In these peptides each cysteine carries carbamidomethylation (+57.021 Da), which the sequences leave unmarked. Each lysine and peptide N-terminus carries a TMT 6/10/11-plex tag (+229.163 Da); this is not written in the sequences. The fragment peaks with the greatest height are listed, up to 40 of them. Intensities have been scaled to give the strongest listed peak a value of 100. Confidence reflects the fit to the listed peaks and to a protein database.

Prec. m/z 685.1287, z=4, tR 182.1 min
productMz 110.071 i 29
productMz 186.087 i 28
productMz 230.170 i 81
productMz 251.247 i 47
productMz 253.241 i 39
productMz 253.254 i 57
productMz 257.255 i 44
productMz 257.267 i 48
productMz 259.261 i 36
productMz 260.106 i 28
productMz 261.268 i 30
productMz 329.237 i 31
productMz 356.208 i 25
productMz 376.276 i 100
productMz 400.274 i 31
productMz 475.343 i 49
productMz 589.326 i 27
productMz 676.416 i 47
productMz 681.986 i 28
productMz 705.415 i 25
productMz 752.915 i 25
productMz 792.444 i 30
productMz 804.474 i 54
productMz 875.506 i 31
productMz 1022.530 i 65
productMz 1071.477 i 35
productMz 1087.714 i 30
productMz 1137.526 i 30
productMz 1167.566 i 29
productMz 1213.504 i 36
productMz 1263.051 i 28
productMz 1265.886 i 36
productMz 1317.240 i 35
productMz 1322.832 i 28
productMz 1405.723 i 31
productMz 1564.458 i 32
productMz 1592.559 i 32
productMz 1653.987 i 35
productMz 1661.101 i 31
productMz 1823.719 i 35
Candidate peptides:
  VAFTGSTEVGQIIMQAAGASNVK [90%]
Precursor mass error: -1.1 ppm | Explained intensity: 36% | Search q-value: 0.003 | Protein: aldehyde dehydrogenase (NAD(+)) (MGAL_10B092380B, A0A8B6DV58) | Location: 68-90 | Organism: Mytilus galloprovincialis | Measured neutral mass: 2736.486 Da | Residues whose order the peaks leave open: F3-G5, T7-E8, V9-A16, G18-A19, S20-N21
Fragment matches:
productMz 110.071 i 29 id unassigned
productMz 186.087 i 28 id unassigned
productMz 230.170 i 81 id intact tag
productMz 251.247 i 47 id unassigned
productMz 253.241 i 39 id unassigned
productMz 253.254 i 57 id unassigned
productMz 257.255 i 44 id unassigned
productMz 257.267 i 48 id unassigned
productMz 259.261 i 36 id unassigned
productMz 260.106 i 28 id unassigned
productMz 261.268 i 30 id unassigned
productMz 329.237 i 31 id b1
productMz 356.208 i 25 id unassigned
productMz 376.276 i 100 id y1
productMz 400.274 i 31 id b2
productMz 475.343 i 49 id y2
productMz 589.326 i 27 id unassigned
productMz 676.416 i 47 id y4
productMz 681.986 i 28 id unassigned
productMz 705.415 i 25 id b5
productMz 752.915 i 25 id unassigned
productMz 792.444 i 30 id b6
productMz 804.474 i 54 id y6
productMz 875.506 i 31 id y7
productMz 1022.530 i 65 id b8
productMz 1071.477 i 35 id unassigned
productMz 1087.714 i 30 id unassigned
productMz 1137.526 i 30 id unassigned
productMz 1167.566 i 29 id unassigned
productMz 1213.504 i 36 id unassigned
productMz 1263.051 i 28 id unassigned
productMz 1265.886 i 36 id unassigned
productMz 1317.240 i 35 id unassigned
productMz 1322.832 i 28 id unassigned
productMz 1405.723 i 31 id unassigned
productMz 1564.458 i 32 id unassigned
productMz 1592.559 i 32 id unassigned
productMz 1653.987 i 35 id unassigned
productMz 1661.101 i 31 id unassigned
productMz 1823.719 i 35 id unassigned

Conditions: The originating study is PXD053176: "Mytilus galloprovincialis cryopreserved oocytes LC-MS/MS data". The sample originates from Mytilus galloprovincialis. Experimental condition: material: oocytes; multiplexed conditions: seawater control, DMSO 1.5 M, ethylene glycol 1.5 M, each cryoprotectant with flash freezing or monitored slow freezing; fraction: 8. The protease here was trypsin. Instrument = LTQ Orbitrap Elite.